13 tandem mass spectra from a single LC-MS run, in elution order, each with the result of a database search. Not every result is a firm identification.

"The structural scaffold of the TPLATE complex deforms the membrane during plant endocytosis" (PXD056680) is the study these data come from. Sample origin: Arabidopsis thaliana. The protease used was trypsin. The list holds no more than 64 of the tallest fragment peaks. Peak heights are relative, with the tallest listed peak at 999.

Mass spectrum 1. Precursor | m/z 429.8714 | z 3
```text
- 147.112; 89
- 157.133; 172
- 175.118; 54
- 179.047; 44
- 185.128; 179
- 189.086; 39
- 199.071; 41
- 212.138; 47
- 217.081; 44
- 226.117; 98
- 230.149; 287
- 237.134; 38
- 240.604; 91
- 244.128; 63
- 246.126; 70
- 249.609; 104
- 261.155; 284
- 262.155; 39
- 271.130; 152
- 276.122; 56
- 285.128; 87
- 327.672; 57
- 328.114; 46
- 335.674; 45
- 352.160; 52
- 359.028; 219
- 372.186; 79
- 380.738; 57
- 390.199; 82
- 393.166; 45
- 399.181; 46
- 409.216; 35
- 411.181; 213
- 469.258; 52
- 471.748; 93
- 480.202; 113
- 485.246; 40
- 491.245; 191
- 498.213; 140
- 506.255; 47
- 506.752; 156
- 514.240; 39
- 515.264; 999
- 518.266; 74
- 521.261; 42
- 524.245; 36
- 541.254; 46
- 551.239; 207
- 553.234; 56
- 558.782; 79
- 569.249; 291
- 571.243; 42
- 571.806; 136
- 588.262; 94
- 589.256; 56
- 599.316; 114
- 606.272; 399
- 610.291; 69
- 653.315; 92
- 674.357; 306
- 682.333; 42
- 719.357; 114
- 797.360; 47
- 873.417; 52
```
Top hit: [+43.0058]-MVHSALDTENK, probability 0.80; another sequence or form, probability 0.20
Peak annotations:
y(1) 147.112
internal-AL-CO 157.133
internal-AL 185.128
internal-DT-CO 189.086
internal-DT-H2O 199.071
internal-DT 217.081
internal-VH 237.134
b(4)-H2O²⁺ 240.604
y(2)-NH3 244.128
y(4)²⁺ 246.126
b(4)²⁺ 249.609
y(2) 261.155
b(5)-H2O²⁺ 276.122
b(5)²⁺ 285.128
y(3)-H2O 372.186
y(3) 390.199
b(3)-H2O 393.166
b(7)²⁺ 399.181
internal-HSAL 409.216
b(3) 411.181
b(4)-H2O 480.202
y(4) 491.245
b(4) 498.213
a(5) 541.254
b(5)-H2O 551.239
b(5) 569.249
y(5)-H2O 588.262
y(5) 606.272
b(6) 682.333
y(6) 719.357
b(7) 797.360

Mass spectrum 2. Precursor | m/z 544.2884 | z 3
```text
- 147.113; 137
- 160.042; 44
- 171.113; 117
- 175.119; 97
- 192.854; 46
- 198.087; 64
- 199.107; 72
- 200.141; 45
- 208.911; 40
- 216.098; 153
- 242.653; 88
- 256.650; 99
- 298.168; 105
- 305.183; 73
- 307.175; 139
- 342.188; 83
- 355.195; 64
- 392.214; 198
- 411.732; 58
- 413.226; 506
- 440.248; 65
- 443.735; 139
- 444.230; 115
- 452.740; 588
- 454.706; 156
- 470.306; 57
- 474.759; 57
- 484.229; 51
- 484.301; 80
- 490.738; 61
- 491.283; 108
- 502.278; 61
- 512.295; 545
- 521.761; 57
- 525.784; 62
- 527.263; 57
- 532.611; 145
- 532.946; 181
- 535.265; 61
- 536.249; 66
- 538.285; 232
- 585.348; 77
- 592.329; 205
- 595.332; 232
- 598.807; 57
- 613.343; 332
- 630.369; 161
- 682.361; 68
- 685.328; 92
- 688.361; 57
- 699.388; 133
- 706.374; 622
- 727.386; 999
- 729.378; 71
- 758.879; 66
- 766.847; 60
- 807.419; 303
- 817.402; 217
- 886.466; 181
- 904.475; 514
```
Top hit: [+57.0215]-RQAVTNPTNTVSGTK, probability 0.75; another sequence or form, probability 0.25
Peak annotations:
y(1) 147.113
internal-AV 171.113
internal-TN-H2O 198.087
internal-PT 199.107
internal-TN 216.098
b(4)²⁺ 256.650
b(5)-H2O²⁺ 298.168
y(3) 305.183
b(5)²⁺ 307.175
b(2) 342.188
b(6)-H2O²⁺ 355.195
y(4) 392.214
b(3) 413.226
y(9)-H2O²⁺ 443.735
y(9)-NH3²⁺ 444.230
y(9)²⁺ 452.740
a(4) 484.301
y(5) 491.283
b(4) 512.295
precursor-H2O³⁺ 538.285
a(5) 585.348
y(6) 592.329
b(5)-H2O 595.332
b(5) 613.343
y(7)-H2O 688.361
a(6) 699.388
y(7) 706.374
b(6) 727.386
y(8) 807.419
y(9)-H2O 886.466
y(9) 904.475

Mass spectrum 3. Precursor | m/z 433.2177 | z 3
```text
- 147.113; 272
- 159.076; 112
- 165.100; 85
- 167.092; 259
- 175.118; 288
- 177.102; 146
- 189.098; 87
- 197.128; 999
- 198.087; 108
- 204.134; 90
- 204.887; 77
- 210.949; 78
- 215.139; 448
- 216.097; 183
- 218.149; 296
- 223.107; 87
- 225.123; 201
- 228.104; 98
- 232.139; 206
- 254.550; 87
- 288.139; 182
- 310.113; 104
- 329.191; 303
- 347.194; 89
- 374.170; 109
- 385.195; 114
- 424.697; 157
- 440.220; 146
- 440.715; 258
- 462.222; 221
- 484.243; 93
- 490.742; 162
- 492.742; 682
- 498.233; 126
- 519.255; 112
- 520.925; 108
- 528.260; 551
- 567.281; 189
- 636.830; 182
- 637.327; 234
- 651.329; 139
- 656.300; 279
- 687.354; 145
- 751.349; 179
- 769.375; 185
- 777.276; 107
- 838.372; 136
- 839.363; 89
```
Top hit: ELASQIH[+57.0215]DEAK, probability 0.75; another sequence or form, probability 0.25
Peak annotations:
y(1) 147.113
internal-AS 159.076
internal-SQ-H2O 198.087
a(2) 215.139
internal-SQ 216.097
y(2) 218.149
b(2)-H2O 225.123
internal-H[+57.0215]D 310.113
y(3) 347.194
y(6)²⁺ 385.195
y(7)-H2O²⁺ 440.220
y(7)-NH3²⁺ 440.715
y(4) 462.222
y(8)²⁺ 492.742
y(9)-H2O²⁺ 519.255
y(9)²⁺ 528.260
y(5) 656.300
y(6) 769.375

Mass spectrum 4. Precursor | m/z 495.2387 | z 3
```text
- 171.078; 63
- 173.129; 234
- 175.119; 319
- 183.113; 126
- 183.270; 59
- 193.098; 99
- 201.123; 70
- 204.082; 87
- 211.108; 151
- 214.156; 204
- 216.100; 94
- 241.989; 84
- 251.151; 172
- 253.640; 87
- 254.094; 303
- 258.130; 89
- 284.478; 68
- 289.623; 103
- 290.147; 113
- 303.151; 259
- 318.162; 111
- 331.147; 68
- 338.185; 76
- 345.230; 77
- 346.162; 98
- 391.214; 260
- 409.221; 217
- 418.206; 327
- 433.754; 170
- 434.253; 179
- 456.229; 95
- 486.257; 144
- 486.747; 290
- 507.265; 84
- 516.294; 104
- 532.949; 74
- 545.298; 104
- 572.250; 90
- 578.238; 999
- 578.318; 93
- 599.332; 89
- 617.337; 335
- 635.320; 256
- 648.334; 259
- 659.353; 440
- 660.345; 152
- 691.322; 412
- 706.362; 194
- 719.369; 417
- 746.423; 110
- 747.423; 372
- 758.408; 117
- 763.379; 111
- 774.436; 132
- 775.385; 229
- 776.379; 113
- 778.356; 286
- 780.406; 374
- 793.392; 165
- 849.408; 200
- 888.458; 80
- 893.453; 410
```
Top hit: IHSAPEASLC[+57.0215]QDR, probability 0.99
PTMs: carbamidomethylation on C10; Calculated monoisotopic mass: 1482.6885 Da; Precursor error: +3.9 ppm; Intensity explained: 39%; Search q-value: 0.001; Termini: one end was not made by the enzyme
Peak annotations:
y(1) 175.119
b(2) 251.151
b(5)²⁺ 253.640
y(4)²⁺ 289.623
y(2) 290.147
b(6)²⁺ 318.162
b(3) 338.185
y(5)²⁺ 346.162
b(4)-H2O 391.214
b(4) 409.221
y(3) 418.206
y(4) 578.238
b(6) 635.320
y(5) 691.322
b(7) 706.362
b(8)-H2O 775.385
y(6) 778.356
b(8) 793.392
b(9)-H2O 888.458

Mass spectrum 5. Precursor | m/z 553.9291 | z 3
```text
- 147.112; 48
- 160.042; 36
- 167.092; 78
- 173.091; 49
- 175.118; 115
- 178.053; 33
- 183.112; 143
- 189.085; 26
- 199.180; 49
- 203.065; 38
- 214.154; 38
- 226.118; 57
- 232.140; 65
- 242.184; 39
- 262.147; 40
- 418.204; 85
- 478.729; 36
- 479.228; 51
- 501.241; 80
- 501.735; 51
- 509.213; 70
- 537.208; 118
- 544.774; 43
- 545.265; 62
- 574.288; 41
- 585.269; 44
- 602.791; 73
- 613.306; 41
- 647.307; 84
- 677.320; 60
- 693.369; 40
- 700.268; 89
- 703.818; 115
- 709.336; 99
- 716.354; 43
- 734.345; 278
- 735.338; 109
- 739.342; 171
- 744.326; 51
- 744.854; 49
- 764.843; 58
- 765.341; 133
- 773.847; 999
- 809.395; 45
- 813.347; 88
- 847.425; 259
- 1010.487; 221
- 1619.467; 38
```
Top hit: LS[-18.0106]ASDGHYISTQGEGR, probability 0.90
PTMs: dehydration on S2; Calculated monoisotopic mass: 1658.7649 Da; Precursor error: +0.4 ppm; Intensity explained: 65%; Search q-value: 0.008
Peak annotations:
y(1) 175.118
b(2) 183.112
internal-ST 189.085
internal-SD 203.065
y(2) 232.140
y(4) 418.204
internal-HYIS 501.241
y(11)²⁺ 602.791
y(6) 647.307
y(13)²⁺ 703.818
y(7) 734.345
y(14)²⁺ 739.342
y(15)-H2O²⁺ 764.843
y(15)-NH3²⁺ 765.341
y(15)²⁺ 773.847
b(8) 813.347
y(8) 847.425
y(9) 1010.487

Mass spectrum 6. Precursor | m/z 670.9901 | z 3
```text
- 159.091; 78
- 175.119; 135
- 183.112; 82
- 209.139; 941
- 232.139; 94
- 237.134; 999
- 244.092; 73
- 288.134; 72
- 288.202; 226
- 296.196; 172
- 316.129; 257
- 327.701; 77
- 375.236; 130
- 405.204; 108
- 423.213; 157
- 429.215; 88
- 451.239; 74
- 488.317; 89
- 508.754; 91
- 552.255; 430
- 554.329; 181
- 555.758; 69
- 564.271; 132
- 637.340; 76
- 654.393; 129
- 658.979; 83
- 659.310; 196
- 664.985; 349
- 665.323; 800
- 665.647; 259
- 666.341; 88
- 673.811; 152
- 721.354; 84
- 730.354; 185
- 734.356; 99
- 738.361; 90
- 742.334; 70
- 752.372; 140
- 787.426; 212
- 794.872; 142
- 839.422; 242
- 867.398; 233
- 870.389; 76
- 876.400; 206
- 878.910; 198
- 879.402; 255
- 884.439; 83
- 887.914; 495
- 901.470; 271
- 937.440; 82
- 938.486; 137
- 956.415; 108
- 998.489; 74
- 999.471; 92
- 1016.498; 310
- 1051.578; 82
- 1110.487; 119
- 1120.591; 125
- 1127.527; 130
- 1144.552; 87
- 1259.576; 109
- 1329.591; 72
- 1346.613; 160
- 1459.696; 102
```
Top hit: unassigned

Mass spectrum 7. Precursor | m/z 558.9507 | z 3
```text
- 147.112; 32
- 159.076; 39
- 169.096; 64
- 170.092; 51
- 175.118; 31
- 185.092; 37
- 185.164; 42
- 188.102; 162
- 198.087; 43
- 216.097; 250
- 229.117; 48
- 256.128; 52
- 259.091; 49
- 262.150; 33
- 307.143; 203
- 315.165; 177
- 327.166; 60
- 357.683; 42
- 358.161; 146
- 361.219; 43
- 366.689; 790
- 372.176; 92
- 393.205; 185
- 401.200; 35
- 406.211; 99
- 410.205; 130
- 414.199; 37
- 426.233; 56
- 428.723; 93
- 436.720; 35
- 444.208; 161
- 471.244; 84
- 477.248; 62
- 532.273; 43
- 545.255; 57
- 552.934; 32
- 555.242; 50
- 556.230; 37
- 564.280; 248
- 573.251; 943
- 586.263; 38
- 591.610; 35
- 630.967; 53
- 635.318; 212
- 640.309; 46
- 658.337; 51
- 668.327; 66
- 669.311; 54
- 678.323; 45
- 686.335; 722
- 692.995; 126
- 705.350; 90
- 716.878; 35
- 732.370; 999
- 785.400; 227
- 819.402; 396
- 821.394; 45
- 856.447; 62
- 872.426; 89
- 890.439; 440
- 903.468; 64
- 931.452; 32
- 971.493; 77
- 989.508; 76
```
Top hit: [+57.0215]-SAVEEIVASPASAVC[+57.0215]K, probability 0.70; another sequence or form, probability 0.30
Peak annotations:
y(1) 147.112
internal-AS 159.076
internal-PA 169.096
internal-SP 185.092
a(2) 188.102
b(2)-H2O 198.087
b(2) 216.097
internal-VE 229.117
internal-ASP 256.128
internal-EE 259.091
y(2) 307.143
b(3) 315.165
internal-ASPA 327.166
y(7)-H2O²⁺ 357.683
internal-VEE 358.161
y(7)²⁺ 366.689
internal-EEI 372.176
y(8)-H2O²⁺ 401.200
y(3) 406.211
y(8)²⁺ 410.205
internal-PASAV 426.233
y(9)-H2O²⁺ 436.720
b(4) 444.208
internal-VEEI 471.244
y(4) 477.248
a(5) 545.255
b(5)-H2O 555.242
y(5) 564.280
b(5) 573.251
internal-PASAVC[+57.0215] 586.263
y(6) 635.318
a(6) 658.337
b(6)-H2O 668.327
b(6) 686.335
y(7) 732.370
b(7) 785.400
y(8) 819.402
b(8) 856.447
y(9)-H2O 872.426
y(9) 890.439
y(10)-H2O 971.493
y(10) 989.508

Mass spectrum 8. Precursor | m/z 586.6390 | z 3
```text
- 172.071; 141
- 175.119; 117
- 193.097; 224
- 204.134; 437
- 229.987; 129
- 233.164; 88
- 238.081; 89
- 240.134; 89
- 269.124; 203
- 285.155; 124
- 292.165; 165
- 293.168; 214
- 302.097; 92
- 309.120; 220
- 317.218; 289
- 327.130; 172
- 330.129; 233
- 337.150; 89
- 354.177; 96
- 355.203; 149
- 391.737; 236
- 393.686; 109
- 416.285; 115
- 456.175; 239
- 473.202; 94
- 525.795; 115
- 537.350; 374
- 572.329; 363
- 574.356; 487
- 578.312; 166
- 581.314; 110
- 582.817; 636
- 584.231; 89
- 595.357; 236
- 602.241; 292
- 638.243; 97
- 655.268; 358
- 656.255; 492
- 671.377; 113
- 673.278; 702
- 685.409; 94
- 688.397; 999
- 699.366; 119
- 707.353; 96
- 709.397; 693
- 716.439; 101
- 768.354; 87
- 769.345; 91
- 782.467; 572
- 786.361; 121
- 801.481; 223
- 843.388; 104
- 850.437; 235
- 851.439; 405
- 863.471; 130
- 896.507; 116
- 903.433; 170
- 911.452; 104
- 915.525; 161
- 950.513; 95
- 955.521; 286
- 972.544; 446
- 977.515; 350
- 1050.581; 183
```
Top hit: QSAE[+57.0215]EAIGNLNGTVIGK, probability 0.35; [+57.0215]-QSAEEAIGNLNGTVIGK, probability 0.25; another sequence or form, probability 0.40
These differ only in where the modification sits.
Peak annotations (first sequence):
internal-GN 172.071
y(2) 204.134
b(3)-H2O 269.124
internal-IGN 285.155
y(3) 317.218
y(4) 416.285
b(4)-NH3 456.175
b(4) 473.202
y(6) 574.356
b(5)-H2O 584.231
b(5) 602.241
b(6)-H2O 655.268
b(6)-NH3 656.255
y(7)-NH3 671.377
b(6) 673.278
y(7) 688.397
b(7)-H2O 768.354
b(7) 786.361
y(8) 801.481
b(8) 843.388
y(9) 915.525
y(10)-NH3 955.521
y(10) 972.544

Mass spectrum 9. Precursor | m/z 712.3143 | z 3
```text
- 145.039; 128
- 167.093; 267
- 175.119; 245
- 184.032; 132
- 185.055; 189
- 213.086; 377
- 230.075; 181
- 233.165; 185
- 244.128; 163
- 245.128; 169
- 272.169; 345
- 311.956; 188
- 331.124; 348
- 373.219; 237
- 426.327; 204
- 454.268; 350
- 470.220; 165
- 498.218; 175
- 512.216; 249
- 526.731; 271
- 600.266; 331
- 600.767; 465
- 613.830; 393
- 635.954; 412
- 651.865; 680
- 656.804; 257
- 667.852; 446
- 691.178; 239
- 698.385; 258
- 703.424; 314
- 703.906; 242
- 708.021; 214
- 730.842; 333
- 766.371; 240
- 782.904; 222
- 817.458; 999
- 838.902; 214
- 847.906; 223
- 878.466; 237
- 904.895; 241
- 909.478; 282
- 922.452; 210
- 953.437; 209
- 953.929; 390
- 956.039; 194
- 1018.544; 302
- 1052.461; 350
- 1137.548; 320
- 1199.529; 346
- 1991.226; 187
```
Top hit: DNPDYAFLFGGEGH[+57.0215]GYYR, probability 0.30; DNPDYAFLFGGE[+57.0215]GHGYYR, probability 0.05; another sequence or form, probability 0.65
These differ only in where the modification sits.
Peak annotations (first sequence):
y(1) 175.119
b(2) 230.075
y(8)²⁺ 498.218
y(9)²⁺ 526.731
y(10)²⁺ 600.266
y(10)²⁺ M+1 600.767
y(16)³⁺ 635.954
y(11)²⁺ 656.804
y(15)²⁺ 904.895
y(16)²⁺ 953.437
y(9) 1052.461
y(10) 1199.529

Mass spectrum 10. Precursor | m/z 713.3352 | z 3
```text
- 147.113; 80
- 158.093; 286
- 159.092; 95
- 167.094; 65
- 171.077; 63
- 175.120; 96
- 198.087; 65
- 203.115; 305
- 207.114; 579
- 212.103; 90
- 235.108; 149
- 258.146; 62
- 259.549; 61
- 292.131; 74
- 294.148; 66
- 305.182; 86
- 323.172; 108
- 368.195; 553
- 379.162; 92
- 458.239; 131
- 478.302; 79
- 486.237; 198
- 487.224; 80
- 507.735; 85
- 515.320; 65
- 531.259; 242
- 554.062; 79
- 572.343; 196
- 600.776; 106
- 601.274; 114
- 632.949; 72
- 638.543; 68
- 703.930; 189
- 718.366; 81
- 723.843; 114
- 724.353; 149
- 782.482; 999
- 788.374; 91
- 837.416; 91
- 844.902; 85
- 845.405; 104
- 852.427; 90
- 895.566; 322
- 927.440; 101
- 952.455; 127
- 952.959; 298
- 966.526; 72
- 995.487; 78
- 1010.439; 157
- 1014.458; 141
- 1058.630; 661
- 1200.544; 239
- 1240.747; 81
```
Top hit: SFGSALEFVWSSDGEH[+57.0215]AVR, probability 0.55; SFGSALEFVWSSDGE[+57.0215]HAVR, probability 0.15; SFGSALEFVWSSD[+57.0215]GEHAVR, probability 0.05; another sequence or form, probability 0.25
These differ only in where the modification sits.
Peak annotations (first sequence):
y(1)-NH3 158.093
W immonium 159.092
y(1) 175.120
a(2) 207.114
b(2) 235.108
b(3) 292.131
b(4) 379.162
y(9)²⁺ 507.735
y(10)²⁺ 600.776
y(10)²⁺ M+1 601.274
y(12)²⁺ 723.843
y(13)²⁺ 788.374
y(14)²⁺ 844.902
y(14)²⁺ M+1 845.405
y(8) 927.440
y(17)²⁺ 952.455
y(9) 1014.458
y(10) 1200.544

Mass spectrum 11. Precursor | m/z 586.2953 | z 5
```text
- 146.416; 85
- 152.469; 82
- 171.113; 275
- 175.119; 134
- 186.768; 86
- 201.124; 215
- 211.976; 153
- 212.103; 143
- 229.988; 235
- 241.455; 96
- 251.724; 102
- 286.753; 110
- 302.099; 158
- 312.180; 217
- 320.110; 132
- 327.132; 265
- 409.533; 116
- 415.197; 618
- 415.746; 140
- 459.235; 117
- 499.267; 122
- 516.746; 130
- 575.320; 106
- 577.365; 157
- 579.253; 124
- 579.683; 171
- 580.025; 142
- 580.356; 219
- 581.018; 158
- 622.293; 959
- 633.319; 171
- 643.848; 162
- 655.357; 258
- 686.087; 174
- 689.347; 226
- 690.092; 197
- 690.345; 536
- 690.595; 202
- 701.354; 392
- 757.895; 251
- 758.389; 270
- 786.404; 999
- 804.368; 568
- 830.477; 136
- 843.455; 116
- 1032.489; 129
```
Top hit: GLDIPH[+57.0215]VAHVVNFDLPNDIDDYVHR, probability 0.35; GLDIPHVAH[+57.0215]VVNFDLPNDIDDYVHR, probability 0.30; another sequence or form, probability 0.35
These differ only in where the modification sits.
Peak annotations (first sequence):
b(2) 171.113
y(1) 175.119
internal-PN 212.103
y(2) 312.180
internal-PND 327.132
y(10)³⁺ 415.197
y(7)²⁺ 459.235
b(9)²⁺ 499.267
y(8)²⁺ 516.746
y(10)²⁺ 622.293
b(12)²⁺ 655.357
y(5) 689.347
b(6) 690.345
b(14)²⁺ 786.404
y(6) 804.368
y(8) 1032.489

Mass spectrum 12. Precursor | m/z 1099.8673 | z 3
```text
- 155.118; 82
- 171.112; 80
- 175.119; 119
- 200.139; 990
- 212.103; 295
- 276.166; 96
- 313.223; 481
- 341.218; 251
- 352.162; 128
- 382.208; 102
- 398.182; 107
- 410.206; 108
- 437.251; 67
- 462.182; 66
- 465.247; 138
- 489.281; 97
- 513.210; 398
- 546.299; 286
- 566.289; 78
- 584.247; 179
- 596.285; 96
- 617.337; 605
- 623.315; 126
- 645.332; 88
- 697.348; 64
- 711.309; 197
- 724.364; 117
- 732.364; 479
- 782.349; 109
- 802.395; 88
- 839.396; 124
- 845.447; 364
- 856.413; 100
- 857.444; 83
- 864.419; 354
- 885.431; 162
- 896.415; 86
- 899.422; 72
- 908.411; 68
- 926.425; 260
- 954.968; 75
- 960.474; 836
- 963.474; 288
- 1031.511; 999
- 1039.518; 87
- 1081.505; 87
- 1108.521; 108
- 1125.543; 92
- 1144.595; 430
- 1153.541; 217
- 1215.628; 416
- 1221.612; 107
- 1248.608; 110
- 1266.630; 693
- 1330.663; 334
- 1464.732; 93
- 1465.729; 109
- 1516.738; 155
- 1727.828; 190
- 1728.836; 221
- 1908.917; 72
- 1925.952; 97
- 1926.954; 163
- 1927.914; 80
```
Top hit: RILSDTGM[+15.9949]TPGGGIPTPNWDALADIDAGGGVTR, probability 0.85; another sequence or form, probability 0.15
PTMs: oxidation on M8; Calculated monoisotopic mass: 3296.6096 Da; Precursor error: -8.9 ppm; Intensity explained: 60%; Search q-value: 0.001; Termini: one end was not made by the enzyme
Peak annotations:
internal-GI 171.112
y(1) 175.119
internal-PN 212.103
y(2) 276.166
internal-PGGGI 382.208
internal-PNW 398.182
internal-PTPN 410.206
y(5) 489.281
internal-PNWD 513.210
y(6) 546.299
internal-PNWDA 584.247
internal-PTPNW 596.285
y(7) 617.337
internal-PTPNWD 711.309
y(8) 732.364
y(9) 845.447
y(17)²⁺ 864.419
y(10) 960.474
y(19)²⁺ 963.474
y(11) 1031.511
y(21)-H2O²⁺ 1039.518
b(22)-NH3²⁺ 1125.543
y(12) 1144.595
y(13) 1215.628
y(14) 1330.663
y(15) 1516.738
y(17) 1727.828
y(17) M+1 1728.836
y(19)-NH3 1908.917
y(19) 1925.952
y(19) M+1 1926.954

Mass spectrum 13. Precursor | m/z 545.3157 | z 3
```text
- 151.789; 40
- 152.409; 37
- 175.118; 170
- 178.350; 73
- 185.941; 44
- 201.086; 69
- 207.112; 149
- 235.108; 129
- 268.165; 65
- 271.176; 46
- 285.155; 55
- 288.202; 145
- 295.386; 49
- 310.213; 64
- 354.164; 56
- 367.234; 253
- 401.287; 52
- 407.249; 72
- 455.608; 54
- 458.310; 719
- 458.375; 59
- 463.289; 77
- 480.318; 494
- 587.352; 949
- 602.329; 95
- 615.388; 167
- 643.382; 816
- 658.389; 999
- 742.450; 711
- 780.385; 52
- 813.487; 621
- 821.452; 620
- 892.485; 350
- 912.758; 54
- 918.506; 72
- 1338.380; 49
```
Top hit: [+57.0215]-LPVLYVAYAEGLIR, probability 0.70; another sequence or form, probability 0.30
Peak annotations:
y(1) 175.118
internal-AE 201.086
internal-AY-CO 207.112
internal-AY 235.108
b(2) 268.165
y(2)-NH3 271.176
y(2) 288.202
internal-PVL 310.213
b(3) 367.234
y(3) 401.287
y(4) 458.310
b(4) 480.318
y(5) 587.352
a(5) 615.388
b(5) 643.382
y(6) 658.389
b(6) 742.450
b(7) 813.487
y(7) 821.452
y(8) 892.485